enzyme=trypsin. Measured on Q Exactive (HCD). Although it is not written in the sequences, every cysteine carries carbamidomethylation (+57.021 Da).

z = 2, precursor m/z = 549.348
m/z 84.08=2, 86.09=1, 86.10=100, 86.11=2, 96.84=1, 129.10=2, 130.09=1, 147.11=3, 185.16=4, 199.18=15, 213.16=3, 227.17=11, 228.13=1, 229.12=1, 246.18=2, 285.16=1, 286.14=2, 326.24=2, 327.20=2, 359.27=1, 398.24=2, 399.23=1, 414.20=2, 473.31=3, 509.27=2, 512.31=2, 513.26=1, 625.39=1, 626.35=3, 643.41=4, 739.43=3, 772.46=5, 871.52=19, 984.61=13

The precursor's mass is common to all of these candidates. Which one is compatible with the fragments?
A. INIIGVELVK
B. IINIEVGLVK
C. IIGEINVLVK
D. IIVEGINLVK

D, IIVEGINLVK.

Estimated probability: 99%
Assignments: 86.10 [Imm-L/I], 871.52 [y8], 199.18 [a2], 984.61 [y9], 227.17 [b2], 772.46 [y7], 185.16 [int IV-CO], 643.41 [y6], 739.43 [b7], 473.31 [y4], 147.11 [y1], 213.16 [int IV], 326.24 [b3], 246.18 [y2], 512.31 [b5], 327.20 [int NLV], 129.10 [y1-H2O], 398.24 [int GINL], 84.08 [Imm-K-NH3], 414.20 [int EGIN], 286.14 [int VEG], 130.09 [y1-NH3], 285.16 [int GIN], 625.39 [b6], 359.27 [y3], 229.12 [int VE], 228.13 [int IN]